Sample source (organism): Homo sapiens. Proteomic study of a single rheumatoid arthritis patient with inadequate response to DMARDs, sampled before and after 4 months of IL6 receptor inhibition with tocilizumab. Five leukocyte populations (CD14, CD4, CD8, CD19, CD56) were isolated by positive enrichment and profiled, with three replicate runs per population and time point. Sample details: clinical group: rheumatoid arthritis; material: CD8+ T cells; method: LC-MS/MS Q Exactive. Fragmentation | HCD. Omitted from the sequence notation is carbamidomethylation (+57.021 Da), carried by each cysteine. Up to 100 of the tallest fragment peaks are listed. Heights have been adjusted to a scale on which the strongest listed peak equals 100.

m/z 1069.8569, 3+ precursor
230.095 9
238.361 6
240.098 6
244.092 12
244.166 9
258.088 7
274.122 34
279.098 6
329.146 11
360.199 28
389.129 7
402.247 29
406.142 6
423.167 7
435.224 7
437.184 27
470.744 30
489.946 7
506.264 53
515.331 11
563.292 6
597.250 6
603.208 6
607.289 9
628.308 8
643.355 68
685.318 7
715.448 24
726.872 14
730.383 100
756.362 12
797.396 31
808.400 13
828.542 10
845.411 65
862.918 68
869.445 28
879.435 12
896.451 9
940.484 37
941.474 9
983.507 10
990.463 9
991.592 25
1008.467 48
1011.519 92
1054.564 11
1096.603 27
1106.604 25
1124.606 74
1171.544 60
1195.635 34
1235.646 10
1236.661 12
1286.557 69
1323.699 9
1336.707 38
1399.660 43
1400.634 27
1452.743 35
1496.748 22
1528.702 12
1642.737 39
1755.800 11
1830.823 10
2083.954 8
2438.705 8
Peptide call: QDRVEQIAAIAQELNELDYYDSPSVNAR
Confidence: 0.99
Chemical formula: C137H215N39O50 | Precursor mass error: +0.3 ppm | Explained intensity: 67% | Bonds covered: 20 of 27 | Taxon: Homo sapiens | Neutral mass: 3206.549 Da | Residues whose order the peaks leave open: Q1-D2, R3-E5, P23-V25, N26-R28
Fragment annotation:
b2	244.092
int. DY	279.098
int. AQE	329.146
y3	360.199
b7++	435.224
b8++	470.744
b9++	506.264
b5	628.308
y6	643.355
b13++	726.872
y7	730.383
b6	756.362
y8	845.411
b7	869.445
b16-NH3++	896.451
b8	940.484
y9-H2O	990.463
y9	1008.467
b9	1011.519
a10	1096.603
b10-H2O	1106.604
b10	1124.606
y10	1171.544
b11	1195.635
y11	1286.557
b12	1323.699
y12	1399.660
b13	1452.743
y13	1528.702
y14	1642.737
y15	1755.800
y18	2083.954